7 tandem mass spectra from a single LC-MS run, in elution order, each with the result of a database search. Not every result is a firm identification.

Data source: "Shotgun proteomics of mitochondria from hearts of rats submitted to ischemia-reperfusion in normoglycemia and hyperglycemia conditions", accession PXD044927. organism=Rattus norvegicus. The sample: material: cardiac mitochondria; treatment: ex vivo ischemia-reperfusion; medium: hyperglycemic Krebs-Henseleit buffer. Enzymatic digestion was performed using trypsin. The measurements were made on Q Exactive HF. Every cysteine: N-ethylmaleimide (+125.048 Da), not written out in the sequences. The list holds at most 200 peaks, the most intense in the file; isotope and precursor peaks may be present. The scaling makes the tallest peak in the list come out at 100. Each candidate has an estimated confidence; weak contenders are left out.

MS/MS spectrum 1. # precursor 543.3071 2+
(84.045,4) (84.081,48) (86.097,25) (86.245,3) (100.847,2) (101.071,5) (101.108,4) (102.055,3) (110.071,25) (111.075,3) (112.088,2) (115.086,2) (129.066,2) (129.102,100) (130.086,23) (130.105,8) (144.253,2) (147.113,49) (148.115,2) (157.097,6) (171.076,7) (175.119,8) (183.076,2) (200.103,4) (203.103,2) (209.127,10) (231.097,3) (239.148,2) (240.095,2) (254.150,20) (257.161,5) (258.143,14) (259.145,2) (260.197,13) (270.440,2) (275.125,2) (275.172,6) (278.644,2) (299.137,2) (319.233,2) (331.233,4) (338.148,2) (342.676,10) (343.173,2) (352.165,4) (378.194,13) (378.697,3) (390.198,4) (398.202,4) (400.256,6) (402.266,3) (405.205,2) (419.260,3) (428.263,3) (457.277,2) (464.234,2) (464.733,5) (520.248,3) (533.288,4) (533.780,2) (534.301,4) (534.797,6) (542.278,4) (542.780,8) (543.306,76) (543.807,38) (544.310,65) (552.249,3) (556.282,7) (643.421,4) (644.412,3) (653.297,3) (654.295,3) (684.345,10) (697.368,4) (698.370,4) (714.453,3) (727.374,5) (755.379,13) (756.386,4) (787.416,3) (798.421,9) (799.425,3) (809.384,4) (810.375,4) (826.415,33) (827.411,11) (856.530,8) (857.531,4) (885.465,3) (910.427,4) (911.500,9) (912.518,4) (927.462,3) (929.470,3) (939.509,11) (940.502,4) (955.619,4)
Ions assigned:
84.045 imm. E-H2O
84.081 imm. K-NH3
86.097 imm. L/I
101.071 imm. Q
101.108 imm. K
102.055 imm. E
112.088 imm. R-NH3
129.102 y1-H2O
130.086 y1-NH3
130.105 y1-H2O 13C
147.113 y1
148.115 y1 13C
260.197 y2
278.644 b5++
331.233 y3
342.676 b6++
378.194 b7++
378.697 b7++ 13C
402.266 y4
405.205 b8-NH3++
534.301 precursor-H2O++
534.797 precursor-NH3++
543.306 precursor++
543.807 precursor++ 13C
556.282 b5
684.345 b6
755.379 b7
756.386 b7 13C
798.421 a8
799.425 a8 13C
809.384 b8-NH3
826.415 b8
827.411 b8 13C
911.500 y9-H2O
939.509 b9
Candidate peptides:
1. RAQAEQAALK (prob. 0.65)
Measured neutral mass: 1084.600 Da

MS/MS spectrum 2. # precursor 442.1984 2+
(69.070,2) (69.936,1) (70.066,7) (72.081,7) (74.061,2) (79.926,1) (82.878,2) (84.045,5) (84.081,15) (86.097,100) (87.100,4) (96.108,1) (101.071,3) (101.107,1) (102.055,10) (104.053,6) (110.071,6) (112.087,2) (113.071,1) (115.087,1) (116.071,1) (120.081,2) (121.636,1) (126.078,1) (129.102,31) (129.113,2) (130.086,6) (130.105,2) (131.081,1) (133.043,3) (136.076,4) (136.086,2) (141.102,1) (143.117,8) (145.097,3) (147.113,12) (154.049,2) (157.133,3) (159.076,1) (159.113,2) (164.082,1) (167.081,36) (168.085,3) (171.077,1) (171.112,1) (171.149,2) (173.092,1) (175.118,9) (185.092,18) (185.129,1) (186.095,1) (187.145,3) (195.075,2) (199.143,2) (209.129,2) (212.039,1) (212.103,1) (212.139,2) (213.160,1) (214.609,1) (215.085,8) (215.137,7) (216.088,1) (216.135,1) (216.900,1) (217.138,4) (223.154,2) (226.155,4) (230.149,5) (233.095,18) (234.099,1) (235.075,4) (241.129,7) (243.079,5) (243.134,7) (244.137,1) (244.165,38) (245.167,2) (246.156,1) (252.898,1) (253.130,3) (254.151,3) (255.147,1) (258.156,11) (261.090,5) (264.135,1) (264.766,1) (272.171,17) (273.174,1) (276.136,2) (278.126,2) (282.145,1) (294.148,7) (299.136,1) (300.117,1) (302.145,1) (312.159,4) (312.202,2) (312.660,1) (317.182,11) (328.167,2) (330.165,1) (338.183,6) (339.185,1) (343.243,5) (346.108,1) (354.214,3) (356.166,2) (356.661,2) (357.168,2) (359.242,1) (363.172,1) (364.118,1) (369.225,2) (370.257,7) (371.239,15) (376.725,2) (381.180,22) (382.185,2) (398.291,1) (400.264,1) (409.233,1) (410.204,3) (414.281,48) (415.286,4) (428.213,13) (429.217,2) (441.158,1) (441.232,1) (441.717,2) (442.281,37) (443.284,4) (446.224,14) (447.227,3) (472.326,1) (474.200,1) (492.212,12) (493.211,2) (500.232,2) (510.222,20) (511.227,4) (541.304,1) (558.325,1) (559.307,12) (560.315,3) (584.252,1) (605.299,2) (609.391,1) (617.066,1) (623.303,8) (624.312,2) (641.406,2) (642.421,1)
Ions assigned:
84.045 imm. E-H2O
84.081 imm. K-NH3
86.097 imm. L/I
87.100 imm. L/I 13C
101.107 imm. K
102.055 a1
104.053 imm. M
129.102 y1-H2O
130.086 y1-NH3
130.105 y1-H2O 13C
147.113 y1
230.149 y2-CH4SO
233.095 a2
234.099 a2 13C
243.079 b2-H2O
261.090 b2
276.136 y2-H2O
294.148 y2
312.159 y5++
312.660 y5++ 13C
317.182 y3-CH4SO
330.165 internal IES
346.108 internal ESM(ox)-H2O
356.166 b3-H2O
363.172 y3-H2O
364.118 internal ESM(ox)
381.180 y3
382.185 y3 13C
446.224 y4-CH4SO
447.227 y4-CH4SO 13C
492.212 y4-H2O
493.211 y4-H2O 13C
510.222 y4
511.227 y4 13C
559.307 y5-CH4SO
605.299 y5-H2O
623.303 y5
Candidate peptides:
1. EMIESM(ox)K (prob. 0.85)
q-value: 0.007
Protein: proton-translocating NAD(P)(+) transhydrogenase (Nnt, A0A8I6A0P0)
Position in protein: 387-393
Organism: Rattus norvegicus
Measured neutral mass: 882.382 Da

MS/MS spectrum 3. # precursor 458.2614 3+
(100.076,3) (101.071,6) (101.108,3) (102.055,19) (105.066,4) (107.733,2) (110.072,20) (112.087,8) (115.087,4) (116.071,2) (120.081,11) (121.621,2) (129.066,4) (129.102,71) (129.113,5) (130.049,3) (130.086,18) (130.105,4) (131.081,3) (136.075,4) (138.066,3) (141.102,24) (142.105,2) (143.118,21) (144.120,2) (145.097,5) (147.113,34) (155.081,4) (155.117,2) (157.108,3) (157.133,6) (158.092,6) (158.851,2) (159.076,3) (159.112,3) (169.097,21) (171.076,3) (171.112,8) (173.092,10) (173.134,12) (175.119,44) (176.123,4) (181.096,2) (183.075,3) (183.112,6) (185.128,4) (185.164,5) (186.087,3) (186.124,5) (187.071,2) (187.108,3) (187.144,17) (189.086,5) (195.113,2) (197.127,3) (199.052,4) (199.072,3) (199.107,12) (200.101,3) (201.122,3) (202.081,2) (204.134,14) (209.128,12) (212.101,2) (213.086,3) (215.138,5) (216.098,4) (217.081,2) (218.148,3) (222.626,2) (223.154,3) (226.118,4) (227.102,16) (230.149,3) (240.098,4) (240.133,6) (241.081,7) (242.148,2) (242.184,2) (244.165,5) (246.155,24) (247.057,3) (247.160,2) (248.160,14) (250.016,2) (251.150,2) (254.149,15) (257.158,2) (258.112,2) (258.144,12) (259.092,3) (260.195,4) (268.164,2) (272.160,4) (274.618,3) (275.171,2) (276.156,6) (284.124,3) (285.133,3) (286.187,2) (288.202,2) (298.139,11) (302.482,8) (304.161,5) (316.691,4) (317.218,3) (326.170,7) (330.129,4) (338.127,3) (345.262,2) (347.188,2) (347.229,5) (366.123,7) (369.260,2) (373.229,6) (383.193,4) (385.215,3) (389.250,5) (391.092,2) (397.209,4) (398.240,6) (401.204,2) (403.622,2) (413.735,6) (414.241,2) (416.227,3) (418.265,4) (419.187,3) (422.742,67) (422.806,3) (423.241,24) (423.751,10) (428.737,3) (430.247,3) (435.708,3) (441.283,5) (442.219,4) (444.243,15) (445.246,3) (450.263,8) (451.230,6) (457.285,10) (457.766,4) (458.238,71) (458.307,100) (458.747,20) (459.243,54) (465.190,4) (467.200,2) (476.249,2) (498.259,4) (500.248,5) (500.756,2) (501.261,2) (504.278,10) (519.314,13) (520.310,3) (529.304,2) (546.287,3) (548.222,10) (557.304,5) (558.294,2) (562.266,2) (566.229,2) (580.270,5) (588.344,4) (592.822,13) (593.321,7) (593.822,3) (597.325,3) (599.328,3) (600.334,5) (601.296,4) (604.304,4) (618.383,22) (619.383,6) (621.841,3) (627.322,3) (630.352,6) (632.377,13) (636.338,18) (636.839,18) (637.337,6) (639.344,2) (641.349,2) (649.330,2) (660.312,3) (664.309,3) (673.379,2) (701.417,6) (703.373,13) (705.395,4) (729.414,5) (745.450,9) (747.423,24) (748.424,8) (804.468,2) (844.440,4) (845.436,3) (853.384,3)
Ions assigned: nothing assigned
Candidate peptides: no confident match
Measured neutral mass: 1371.762 Da

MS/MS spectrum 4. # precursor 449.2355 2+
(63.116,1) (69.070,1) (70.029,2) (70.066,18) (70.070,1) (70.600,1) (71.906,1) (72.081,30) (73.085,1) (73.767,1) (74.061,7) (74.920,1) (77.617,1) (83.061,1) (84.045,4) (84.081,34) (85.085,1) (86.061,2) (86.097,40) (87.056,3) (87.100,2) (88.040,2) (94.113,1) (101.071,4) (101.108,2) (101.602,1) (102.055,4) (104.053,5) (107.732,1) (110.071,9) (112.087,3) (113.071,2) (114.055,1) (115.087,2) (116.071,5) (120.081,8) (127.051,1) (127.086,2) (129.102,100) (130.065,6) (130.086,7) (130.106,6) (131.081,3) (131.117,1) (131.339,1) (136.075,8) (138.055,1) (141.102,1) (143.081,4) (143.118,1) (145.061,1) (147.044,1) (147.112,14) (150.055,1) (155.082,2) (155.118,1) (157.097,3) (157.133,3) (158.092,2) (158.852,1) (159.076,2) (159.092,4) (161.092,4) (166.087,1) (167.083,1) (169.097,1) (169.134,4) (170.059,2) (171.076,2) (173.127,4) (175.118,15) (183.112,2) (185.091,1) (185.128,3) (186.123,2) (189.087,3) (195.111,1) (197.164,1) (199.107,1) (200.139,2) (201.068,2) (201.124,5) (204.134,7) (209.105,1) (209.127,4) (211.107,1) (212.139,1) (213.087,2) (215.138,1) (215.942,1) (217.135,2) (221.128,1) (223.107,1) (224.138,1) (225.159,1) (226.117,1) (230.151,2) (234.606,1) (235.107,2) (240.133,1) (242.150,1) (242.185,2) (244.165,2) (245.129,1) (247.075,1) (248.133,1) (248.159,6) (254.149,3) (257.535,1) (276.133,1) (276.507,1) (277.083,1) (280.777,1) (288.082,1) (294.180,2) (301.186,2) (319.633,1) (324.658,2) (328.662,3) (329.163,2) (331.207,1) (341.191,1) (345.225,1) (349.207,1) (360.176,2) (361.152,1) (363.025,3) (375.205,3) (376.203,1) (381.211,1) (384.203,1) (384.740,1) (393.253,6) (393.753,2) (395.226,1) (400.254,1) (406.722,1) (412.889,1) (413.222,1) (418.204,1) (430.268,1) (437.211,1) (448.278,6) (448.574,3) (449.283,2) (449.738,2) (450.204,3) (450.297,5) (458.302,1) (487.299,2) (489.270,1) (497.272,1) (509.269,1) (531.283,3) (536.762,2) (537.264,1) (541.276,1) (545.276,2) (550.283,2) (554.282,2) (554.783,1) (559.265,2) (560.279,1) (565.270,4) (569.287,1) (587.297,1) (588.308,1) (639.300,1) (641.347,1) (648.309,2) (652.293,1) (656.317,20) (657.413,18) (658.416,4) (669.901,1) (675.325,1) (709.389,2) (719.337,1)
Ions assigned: nothing assigned
Candidate peptides: not identified
Measured neutral mass: 896.456 Da

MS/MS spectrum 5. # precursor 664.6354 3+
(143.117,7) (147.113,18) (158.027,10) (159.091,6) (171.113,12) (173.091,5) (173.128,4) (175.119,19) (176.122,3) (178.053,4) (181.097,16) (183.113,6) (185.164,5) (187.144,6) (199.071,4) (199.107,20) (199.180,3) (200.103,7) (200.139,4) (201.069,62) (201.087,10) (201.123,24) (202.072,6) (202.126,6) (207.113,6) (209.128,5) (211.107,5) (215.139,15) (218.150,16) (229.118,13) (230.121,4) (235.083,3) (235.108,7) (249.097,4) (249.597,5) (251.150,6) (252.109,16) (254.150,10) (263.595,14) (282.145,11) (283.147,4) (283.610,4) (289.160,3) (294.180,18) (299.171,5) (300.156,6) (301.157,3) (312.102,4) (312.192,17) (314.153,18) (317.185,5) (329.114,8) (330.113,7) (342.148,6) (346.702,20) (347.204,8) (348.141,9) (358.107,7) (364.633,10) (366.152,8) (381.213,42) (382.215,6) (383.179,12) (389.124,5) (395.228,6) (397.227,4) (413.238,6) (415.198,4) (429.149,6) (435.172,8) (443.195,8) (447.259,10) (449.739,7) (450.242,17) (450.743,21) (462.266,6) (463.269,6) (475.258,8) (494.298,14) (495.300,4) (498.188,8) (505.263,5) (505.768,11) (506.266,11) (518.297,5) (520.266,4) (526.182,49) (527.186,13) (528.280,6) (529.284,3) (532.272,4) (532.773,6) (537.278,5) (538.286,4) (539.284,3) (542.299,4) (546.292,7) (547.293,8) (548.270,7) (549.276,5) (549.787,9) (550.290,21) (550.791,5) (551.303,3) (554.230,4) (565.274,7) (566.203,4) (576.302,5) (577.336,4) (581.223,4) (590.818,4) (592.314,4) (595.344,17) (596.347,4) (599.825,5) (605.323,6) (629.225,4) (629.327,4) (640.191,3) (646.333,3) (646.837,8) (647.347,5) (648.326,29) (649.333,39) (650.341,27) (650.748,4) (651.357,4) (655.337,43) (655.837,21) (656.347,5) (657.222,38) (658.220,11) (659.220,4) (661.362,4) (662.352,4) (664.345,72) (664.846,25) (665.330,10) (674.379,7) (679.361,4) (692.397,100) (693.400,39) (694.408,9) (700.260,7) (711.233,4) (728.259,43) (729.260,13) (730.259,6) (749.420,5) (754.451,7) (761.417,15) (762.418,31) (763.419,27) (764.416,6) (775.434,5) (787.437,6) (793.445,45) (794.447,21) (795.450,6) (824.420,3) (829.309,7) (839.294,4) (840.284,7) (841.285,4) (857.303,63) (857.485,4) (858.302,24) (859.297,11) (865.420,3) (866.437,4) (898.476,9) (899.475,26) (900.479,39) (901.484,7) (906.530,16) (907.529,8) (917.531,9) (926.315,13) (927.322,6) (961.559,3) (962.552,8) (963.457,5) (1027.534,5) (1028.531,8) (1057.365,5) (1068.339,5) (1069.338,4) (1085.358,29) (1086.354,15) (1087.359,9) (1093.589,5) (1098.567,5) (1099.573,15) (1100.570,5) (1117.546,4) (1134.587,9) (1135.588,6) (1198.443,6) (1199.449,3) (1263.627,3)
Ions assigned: nothing assigned
Candidate peptides: not identified
Measured neutral mass: 1990.884 Da

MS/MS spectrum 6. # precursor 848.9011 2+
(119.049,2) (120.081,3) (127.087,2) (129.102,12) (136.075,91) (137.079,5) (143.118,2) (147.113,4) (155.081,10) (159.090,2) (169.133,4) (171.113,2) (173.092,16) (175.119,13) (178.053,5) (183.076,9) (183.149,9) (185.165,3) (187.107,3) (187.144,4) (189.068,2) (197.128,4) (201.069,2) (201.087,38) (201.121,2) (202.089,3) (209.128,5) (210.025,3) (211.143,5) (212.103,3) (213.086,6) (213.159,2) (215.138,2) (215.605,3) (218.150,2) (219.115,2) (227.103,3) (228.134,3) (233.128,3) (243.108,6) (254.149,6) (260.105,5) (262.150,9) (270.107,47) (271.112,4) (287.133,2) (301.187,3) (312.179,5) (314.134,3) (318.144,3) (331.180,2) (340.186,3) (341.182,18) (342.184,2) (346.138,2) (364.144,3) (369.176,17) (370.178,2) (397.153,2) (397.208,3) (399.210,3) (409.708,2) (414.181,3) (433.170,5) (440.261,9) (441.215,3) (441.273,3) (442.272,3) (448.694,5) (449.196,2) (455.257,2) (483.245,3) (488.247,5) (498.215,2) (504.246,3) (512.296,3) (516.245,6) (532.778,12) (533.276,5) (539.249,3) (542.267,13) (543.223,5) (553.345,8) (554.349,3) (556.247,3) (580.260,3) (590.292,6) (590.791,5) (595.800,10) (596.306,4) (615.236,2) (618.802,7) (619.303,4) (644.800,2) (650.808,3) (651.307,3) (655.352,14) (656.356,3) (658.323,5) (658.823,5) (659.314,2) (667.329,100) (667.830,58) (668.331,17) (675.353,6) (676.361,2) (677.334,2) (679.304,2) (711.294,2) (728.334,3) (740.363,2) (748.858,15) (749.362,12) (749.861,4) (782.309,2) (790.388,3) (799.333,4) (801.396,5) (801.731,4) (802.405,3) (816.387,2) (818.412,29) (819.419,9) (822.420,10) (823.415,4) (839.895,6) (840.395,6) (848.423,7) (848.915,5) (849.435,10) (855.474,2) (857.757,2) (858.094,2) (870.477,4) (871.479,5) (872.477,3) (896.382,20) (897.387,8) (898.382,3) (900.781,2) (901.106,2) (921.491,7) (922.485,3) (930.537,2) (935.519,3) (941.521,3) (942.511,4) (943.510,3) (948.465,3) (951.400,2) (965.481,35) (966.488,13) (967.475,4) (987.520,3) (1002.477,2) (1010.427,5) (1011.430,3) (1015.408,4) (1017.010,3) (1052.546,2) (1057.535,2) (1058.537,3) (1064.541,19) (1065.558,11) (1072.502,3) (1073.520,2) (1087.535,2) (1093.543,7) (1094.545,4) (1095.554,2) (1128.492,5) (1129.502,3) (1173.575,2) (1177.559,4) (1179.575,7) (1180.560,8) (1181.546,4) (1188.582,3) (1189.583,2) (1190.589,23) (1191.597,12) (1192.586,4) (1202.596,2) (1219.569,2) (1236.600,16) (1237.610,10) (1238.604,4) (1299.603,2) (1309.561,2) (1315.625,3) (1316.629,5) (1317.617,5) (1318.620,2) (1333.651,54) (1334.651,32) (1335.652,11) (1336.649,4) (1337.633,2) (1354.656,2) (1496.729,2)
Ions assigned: nothing assigned
Candidate peptides: none found
Measured neutral mass: 1695.788 Da

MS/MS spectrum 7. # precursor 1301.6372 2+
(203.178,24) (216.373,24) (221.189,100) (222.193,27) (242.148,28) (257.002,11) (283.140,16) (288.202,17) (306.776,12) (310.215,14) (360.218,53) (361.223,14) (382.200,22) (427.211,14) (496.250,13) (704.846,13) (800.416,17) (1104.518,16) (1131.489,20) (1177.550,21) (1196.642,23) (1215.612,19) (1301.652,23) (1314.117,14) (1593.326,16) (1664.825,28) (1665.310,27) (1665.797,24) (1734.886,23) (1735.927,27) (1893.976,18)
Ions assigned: nothing assigned
Candidate peptides: unidentified
Measured neutral mass: 2601.260 Da